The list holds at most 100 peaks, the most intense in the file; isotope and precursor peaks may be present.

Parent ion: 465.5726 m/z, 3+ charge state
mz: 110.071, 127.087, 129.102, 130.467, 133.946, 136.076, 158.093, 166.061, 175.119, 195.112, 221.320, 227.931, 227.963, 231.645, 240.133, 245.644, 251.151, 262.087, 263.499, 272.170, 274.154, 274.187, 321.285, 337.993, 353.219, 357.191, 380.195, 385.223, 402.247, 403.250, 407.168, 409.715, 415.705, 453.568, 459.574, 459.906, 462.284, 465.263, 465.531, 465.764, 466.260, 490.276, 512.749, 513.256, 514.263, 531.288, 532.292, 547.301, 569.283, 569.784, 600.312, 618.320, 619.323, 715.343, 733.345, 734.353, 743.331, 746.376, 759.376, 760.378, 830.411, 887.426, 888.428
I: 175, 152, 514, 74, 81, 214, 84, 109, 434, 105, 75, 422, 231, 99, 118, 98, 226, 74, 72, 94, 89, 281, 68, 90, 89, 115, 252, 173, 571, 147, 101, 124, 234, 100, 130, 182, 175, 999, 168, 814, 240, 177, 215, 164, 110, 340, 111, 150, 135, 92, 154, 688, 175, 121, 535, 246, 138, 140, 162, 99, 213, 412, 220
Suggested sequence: EKLHGPDSEQVR (99%)
Chemical formula: C58H95N19O21; Monoisotopic mass: 1393.6950 Da; Mass error: +0.7 ppm; Bonds covered: 10 of 11
Fragment matches: 618.320 y5, 402.247 y3, 733.345 y6, 175.119 y1, 887.426 y8, 531.288 y4, 274.187 y2, 380.195 b7-H2O++, 734.353 y6 M+1, 415.705 y7++, 251.151 int(LH), 888.428 y8 M+1, 512.749 y9++, 830.411 y7, 459.906 prec-NH3+++, 490.276 b4-H2O, 110.071 imm(H), 619.323 y5 M+1, 385.223 y3-NH3, 513.256 y9++ M+1, 759.376 b7-H2O, 600.312 y5-H2O, 547.301 b5-H2O, 403.250 y3 M+1, 569.283 y10++, 459.574 prec-H2O+++, 715.343 y6-H2O, 240.133 b2-H2O, 532.292 y4 M+1, 407.168 int(HGPD), 760.378 b7-H2O M+1, 245.644 b4-H2O++, 569.784 y10++ M+1, 274.154 b5-H2O++, 353.219 b3-H2O, 158.093 y1-NH3

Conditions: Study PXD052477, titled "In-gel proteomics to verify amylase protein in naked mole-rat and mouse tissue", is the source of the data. Organisms in this study: Mus musculus and Heterocephalus glaber. Sample conditions: extract: in-gel tryptic digest. Protease for the digest: trypsin. The measurements used Orbitrap Exploris 480 as the mass spectrometer and HCD for fragmentation.